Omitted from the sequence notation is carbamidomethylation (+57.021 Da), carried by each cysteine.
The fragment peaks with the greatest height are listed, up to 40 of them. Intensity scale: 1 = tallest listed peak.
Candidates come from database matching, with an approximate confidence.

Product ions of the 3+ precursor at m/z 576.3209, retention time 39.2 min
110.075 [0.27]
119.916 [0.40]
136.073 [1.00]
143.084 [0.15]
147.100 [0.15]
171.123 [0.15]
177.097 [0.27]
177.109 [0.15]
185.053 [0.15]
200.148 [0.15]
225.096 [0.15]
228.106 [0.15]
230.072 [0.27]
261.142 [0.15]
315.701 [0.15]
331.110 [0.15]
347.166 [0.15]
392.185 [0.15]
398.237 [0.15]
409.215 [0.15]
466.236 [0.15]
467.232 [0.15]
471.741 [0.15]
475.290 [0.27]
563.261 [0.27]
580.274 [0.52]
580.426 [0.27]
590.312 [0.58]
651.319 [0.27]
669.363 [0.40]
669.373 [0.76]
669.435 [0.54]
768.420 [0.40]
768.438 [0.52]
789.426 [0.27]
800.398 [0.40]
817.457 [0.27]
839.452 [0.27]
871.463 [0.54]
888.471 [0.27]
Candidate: FIHSALVAANLDSQIK
Estimated probability: 90%
PTMs: none | Error: -0.3 ppm | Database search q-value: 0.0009 | Order taken from the database: F1-L6, N10-L11, S13-K16
Identified fragments: y7 2+ = 409.215, b4-H2O = 467.232, y9-NH3 2+ = 471.741, y4 = 475.290, y5 = 590.312, b6 = 669.373, b7 = 768.438, y7-NH3 = 800.398, y7 = 817.457, b8 = 839.452, y8-NH3 = 871.463, y8 = 888.471

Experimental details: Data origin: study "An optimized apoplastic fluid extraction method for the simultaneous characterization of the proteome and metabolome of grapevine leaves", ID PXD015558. The biological material was derived from Vitis vinifera. Conditions of this sample: material: leaf apoplastic fluid; extract: apoplastic proteins, methanol/ammonium acetate precipitated, in-gel trypsin digest. Proteolytic enzyme: trypsin. Instrument | TripleTOF 6600.